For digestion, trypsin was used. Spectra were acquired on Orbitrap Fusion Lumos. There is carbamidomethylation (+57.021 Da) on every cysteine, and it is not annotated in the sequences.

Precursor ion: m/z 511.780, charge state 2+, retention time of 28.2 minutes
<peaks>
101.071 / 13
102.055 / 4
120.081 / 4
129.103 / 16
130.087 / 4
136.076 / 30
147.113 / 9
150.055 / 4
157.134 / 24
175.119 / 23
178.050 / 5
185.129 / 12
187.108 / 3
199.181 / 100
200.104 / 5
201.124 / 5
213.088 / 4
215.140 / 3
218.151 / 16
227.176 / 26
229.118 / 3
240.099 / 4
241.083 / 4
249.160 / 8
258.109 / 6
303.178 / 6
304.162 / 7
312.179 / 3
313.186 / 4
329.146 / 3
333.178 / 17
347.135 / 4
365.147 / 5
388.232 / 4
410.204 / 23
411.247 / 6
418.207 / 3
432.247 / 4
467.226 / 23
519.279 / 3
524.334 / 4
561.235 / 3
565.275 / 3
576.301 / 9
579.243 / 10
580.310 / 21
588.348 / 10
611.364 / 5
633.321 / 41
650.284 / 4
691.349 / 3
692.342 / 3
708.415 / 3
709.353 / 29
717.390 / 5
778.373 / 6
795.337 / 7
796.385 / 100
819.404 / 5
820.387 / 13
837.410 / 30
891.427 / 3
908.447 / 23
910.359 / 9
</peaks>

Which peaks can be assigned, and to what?
y(1)-H2O (129.103) | y(1)-NH3 (130.087) | Imm-Y (136.076) | y(1) (147.113) | internal-SV (187.108) | a(2) (199.181) | y(2)-NH3 (201.124) | y(2) (218.151) | b(2) (227.176) | y(3) (333.178) | internal-YGGS (365.147) | y(4) (432.247) | y(5) (519.279) | y(6) (576.301) | y(7) (633.321) | y(8)-H2O (778.373) | y(8) (796.385)

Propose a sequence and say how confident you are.
  IIYGGSVN[Deamidated]AK (very strong)